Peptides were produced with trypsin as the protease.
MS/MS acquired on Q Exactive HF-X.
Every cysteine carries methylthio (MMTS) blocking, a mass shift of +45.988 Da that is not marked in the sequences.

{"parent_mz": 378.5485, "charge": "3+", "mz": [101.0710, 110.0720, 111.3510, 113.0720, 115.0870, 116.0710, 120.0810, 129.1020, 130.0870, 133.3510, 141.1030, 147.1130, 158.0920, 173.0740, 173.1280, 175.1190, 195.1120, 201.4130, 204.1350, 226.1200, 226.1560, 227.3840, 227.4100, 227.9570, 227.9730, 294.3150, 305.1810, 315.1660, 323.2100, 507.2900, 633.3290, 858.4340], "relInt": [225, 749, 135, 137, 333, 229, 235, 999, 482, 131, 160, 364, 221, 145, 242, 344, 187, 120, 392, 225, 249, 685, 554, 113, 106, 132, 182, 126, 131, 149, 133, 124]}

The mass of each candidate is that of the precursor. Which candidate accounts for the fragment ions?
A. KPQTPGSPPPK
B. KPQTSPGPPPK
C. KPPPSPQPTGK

Answer: C

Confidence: 99%
Marked peaks:
y1 147.1130
y2 204.1350
y3 305.1810
b2 226.1560
b3 323.2100
b5 507.2900
y1-H2O 129.1020
y1-NH3 130.0870
imm Q 101.0710